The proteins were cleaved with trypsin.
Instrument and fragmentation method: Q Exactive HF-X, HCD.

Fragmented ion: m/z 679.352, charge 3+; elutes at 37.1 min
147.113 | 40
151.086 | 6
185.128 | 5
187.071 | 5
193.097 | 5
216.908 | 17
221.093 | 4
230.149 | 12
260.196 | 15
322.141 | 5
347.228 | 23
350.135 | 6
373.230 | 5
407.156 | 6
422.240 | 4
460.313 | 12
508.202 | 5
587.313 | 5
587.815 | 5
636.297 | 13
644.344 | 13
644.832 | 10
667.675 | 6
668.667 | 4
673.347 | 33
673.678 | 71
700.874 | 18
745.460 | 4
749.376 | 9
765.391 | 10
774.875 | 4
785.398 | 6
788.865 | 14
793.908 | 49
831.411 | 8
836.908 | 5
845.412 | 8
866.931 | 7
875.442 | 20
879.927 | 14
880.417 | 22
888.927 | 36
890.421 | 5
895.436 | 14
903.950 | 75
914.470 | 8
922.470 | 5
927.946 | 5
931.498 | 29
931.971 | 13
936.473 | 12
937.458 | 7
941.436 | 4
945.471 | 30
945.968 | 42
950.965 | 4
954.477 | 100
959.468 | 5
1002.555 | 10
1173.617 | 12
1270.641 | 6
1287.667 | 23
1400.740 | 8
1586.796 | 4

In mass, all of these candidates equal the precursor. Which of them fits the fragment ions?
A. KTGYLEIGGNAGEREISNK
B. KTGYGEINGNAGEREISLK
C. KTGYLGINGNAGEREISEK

B, sequence KTGYGEINGNAGEREISLK. How many b and y ions match? 8 for A, 26 for B and 8 for C.

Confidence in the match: 0.99
Peak labels: 147.113 (y1), 187.071 (int GE), 193.097 (int GY-28), 221.093 (int GY), 230.149 (b2), 260.196 (y2), 322.141 (int TGY), 347.228 (y3), 350.135 (int YGE), 373.230 (y6(2+)), 407.156 (int GYGE), 460.313 (y4), 587.313 (y11(2+)), 587.815 (y11(2+) 13C), 636.297 (b6), 644.344 (y12(2+)), 673.347 (p-18(3+)), 673.678 (p-17(3+)), 700.874 (y13(2+)), 745.460 (y6), 749.376 (b7), 765.391 (y14(2+)), 785.398 (y15-17(2+)), 788.865 (b15(2+)), 793.908 (y15(2+)), 836.908 (b16-17(2+)), 845.412 (b16(2+)), 866.931 (y16-17(2+)), 875.442 (y16(2+)), 879.927 (b17-18(2+)), 880.417 (b17-17(2+)), 888.927 (b17(2+)), 895.436 (y17-17(2+)), 903.950 (y17(2+)), 936.473 (b18-18(2+)), 945.471 (b18(2+)), 945.968 (y18-17(2+)), 954.477 (y18(2+)), 1002.555 (y9), 1173.617 (y11), 1270.641 (y12-17), 1287.667 (y12), 1400.740 (y13), 1586.796 (y15)